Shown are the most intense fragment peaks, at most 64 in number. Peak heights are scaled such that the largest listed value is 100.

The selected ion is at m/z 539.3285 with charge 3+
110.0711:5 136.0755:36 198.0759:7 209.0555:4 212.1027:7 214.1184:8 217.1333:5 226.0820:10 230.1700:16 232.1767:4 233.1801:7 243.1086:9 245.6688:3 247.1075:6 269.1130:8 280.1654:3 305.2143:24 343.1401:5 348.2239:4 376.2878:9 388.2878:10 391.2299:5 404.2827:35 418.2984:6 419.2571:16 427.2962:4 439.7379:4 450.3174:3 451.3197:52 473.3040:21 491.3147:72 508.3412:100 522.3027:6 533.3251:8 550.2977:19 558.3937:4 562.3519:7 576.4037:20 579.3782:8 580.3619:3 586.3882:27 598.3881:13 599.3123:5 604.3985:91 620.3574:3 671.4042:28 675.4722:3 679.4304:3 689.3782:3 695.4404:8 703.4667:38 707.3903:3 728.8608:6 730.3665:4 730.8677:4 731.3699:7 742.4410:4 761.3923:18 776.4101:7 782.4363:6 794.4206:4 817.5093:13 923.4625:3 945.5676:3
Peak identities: 451.3197 = y1; 508.3412 = y2; 671.4042 = y3; 404.2827 = b1; 491.3147 = b2; 604.3985 = b3; 703.4667 = b4; 817.5093 = b5; 945.5676 = b6; 782.4363 = y4-NH3; 473.3040 = b2-H2O; 586.3882 = b3-H2O; 376.2878 = a1; 576.4037 = a3; 675.4722 = a4; 533.3251 = parent-H2O³⁺; 214.1184 = internal VN; 243.1086 = internal NQ; 136.0755 = immonium Y; 305.2143 = intact tag
Interpretation: [+304.2071]-VSIVNQYGK[+304.2071]
Estimated confidence: 99%
Molecular formula: C61[13C]14H124N14[15N]4O20 | Calculated mass: 1614.9590 Da | Mass error: +2.9 ppm | Bond coverage: 8 of 8

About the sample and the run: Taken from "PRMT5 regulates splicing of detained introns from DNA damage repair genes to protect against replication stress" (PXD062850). Sample organism: Homo sapiens. The sample: material: Merkel cell carcinoma cells. The protease here was trypsin. The fragmentation method was HCD, and the measurements were made on Orbitrap Eclipse.